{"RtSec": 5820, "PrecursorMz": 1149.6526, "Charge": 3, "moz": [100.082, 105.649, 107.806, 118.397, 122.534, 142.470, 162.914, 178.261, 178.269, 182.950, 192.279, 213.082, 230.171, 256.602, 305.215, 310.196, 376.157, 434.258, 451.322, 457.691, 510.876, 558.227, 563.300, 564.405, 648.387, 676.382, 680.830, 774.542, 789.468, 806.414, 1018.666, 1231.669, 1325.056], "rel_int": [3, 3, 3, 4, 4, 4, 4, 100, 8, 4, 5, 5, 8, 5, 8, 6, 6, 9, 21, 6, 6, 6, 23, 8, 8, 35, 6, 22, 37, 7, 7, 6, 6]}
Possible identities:
  (tmtpro)-EEIIPVAPEYDK(tmtpro)SGEYPFPLIK(tmtpro) (90%)
Formula: C144[13C]21H255N27[15N]6O45
Precursor error: +4.4 ppm
Cleavages seen: 9 of 21
Protein match: Medium-chain specific acyl-CoA dehydrogenase, mitochondrial (Acadm, P45952)
Residues: 58-79
Precursor neutral mass: 3445.936 Da
Order taken from the database: P5-V6, A7-Y16, P17-F18, P19-L20
Peak identities: b4 = 789.468; b3 = 676.382; b2 = 563.300; y4 = 774.542; y1 = 451.322; b1 = 434.258; a3 = 648.387; y2 = 564.405; intact tag = 305.215; y6 = 1018.666; y16^2 = 1231.669

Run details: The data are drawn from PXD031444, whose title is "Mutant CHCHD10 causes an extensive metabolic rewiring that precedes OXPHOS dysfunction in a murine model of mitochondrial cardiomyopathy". Sample origin: Mus musculus. Sample details: material: heart. For digestion, trypsin was used. MS instrument: Orbitrap Fusion Lumos | fragmentation: HCD.